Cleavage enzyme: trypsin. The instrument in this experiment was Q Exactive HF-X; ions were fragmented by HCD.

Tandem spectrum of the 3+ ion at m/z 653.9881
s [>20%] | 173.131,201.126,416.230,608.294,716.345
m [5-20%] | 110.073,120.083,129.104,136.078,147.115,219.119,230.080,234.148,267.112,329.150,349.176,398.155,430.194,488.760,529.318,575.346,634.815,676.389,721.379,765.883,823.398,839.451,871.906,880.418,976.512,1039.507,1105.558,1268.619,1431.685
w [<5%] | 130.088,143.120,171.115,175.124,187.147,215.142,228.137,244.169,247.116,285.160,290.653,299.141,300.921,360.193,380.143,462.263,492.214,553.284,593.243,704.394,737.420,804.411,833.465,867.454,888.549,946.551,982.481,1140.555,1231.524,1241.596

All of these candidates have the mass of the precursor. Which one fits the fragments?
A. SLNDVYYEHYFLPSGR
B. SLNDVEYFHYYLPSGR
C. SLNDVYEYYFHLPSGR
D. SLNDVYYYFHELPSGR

A, which is SLNDVYYEHYFLPSGR.

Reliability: very strong
Peak identities: [(175.12, "y1 +R"), (416.23, "y4 +PSG"), (529.32, "y5 +L"), (676.39, "y6 +F"), (839.45, "y7 +Y"), (976.51, "y8 +H"), (488.76, "y8^2+"), (1105.56, "y9 +E"), (553.28, "y9^2+"), (1268.62, "y10 +Y"), (634.82, "y10^2+"), (1431.69, "y11 +Y"), (716.35, "y11^2+"), (765.88, "y12^2+ +V"), (823.40, "y13^2+ +D"), (880.42, "y14^2+ +N"), (201.13, "b2 +SL"), (430.19, "b4 +ND"), (871.91, "y14-NH3^2+"), (173.13, "a2"), (228.14, "int(LN)"), (230.08, "int(ND)"), (329.15, "int(NDV)"), (492.21, "int(NDVY)"), (593.24, "int(YYEH)"), (110.07, "H immonium"), (120.08, "F immonium"), (136.08, "Y immonium")]
Probably mixed in: HEMPIITTGDYELLDSK/3 at m/z 654.66, with y1 147.12, y2 234.15, b2 267.11, y3 349.18, b3 398.16, y4 462.26, y5 575.35, b5 608.29, y6 704.39, b6 721.38, y7 867.45, y8 982.48, y9 1039.51, y10 1140.56